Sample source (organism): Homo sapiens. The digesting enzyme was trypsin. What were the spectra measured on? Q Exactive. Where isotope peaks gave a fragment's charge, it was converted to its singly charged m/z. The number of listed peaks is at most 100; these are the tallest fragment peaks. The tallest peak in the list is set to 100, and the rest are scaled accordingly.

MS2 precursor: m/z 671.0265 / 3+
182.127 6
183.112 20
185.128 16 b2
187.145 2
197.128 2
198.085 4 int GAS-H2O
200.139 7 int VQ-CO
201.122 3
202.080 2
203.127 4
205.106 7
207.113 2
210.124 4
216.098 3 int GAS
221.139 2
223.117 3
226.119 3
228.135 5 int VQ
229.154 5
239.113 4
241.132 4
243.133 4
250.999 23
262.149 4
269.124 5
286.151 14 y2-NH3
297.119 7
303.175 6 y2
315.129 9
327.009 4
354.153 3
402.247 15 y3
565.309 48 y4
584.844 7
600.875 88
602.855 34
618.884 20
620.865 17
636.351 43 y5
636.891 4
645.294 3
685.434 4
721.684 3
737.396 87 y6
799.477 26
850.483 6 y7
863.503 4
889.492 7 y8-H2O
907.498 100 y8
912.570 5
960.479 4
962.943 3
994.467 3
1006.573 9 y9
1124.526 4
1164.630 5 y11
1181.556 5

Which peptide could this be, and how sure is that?
AIFTTGQGASAVGLTAYVQR 99%

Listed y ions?
y2, y3, y4, y5, y6, y7, y8, y9 and y11.

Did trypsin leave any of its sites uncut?
No missed cleavages.

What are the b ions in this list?
b2.